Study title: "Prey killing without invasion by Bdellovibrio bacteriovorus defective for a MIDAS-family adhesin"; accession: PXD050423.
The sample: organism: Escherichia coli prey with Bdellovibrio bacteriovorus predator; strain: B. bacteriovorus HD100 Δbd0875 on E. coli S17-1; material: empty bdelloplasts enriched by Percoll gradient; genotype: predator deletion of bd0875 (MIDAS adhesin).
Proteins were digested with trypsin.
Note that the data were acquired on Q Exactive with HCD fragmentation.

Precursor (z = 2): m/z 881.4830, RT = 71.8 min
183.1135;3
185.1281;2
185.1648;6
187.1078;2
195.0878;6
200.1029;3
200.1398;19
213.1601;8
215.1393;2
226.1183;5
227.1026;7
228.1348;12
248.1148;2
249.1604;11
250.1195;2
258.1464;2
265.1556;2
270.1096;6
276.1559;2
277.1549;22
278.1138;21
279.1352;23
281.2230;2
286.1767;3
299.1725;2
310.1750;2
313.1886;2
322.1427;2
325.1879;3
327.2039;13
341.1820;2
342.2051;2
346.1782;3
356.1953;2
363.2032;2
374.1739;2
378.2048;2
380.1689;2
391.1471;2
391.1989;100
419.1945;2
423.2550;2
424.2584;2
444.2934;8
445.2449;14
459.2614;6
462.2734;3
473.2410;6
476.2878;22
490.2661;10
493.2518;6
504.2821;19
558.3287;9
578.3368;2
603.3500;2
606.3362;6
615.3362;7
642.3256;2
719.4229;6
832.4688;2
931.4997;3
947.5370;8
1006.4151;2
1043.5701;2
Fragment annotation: y2 276.1559, y5 615.3362, y9 1043.5701, b2 195.0878, b4 380.1689, b5 493.2518, b6 606.3362, b7 719.4229, b9 947.5370, y2-H2O 258.1464, b3-H2O 248.1148
Top candidate: HGANLILLDISPEIEK 0.80 / anything else 0.20
Precursor neutral mass: 1760.951 Da